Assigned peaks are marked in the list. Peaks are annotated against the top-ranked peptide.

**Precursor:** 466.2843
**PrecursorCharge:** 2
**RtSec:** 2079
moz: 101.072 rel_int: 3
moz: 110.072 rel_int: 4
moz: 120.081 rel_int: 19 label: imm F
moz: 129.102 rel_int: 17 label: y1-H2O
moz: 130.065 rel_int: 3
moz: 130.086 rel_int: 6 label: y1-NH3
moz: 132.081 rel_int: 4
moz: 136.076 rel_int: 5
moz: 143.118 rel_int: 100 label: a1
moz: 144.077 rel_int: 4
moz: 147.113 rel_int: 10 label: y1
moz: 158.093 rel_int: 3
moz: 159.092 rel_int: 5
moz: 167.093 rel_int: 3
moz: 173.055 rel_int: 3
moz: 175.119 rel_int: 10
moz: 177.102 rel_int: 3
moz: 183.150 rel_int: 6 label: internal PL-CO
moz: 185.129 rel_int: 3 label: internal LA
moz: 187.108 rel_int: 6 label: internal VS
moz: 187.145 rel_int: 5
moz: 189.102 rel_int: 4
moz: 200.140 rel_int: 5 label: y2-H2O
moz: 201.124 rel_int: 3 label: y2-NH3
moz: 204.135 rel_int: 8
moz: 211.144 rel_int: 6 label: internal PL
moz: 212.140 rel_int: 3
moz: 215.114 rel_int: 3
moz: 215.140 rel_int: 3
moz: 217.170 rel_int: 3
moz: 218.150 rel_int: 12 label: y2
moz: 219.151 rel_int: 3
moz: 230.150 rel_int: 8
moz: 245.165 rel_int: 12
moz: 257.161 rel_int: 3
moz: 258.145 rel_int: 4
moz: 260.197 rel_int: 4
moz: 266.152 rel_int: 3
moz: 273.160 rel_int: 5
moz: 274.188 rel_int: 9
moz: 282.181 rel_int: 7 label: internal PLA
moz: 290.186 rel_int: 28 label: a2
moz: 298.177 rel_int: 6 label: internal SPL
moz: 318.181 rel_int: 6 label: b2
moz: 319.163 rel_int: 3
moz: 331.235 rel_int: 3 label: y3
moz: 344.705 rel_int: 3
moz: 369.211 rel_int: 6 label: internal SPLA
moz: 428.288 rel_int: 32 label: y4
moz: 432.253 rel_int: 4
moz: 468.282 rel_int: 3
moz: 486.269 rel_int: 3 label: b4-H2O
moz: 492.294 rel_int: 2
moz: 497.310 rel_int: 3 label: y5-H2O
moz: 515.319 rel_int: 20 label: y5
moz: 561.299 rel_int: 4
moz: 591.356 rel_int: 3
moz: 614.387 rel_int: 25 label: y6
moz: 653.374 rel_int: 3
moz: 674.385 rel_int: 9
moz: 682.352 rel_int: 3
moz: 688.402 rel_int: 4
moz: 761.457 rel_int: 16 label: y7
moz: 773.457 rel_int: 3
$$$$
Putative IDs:
1. [Carbamidomethyl]-LFVSPLAK - very likely
Mods: carbamidomethylation on the N-terminus
Formula: C45H74N10O11
Calculated monoisotopic mass: 930.5539 Da
Share of listed intensity explained: 67%
Cleavages seen: 7 of 7

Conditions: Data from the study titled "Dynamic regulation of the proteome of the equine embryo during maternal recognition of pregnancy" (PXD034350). The sample comes from Equus caballus. Sample details: material: embryo (conceptus). The proteins were cleaved with trypsin. Spectra were recorded on Q Exactive HF using HCD fragmentation.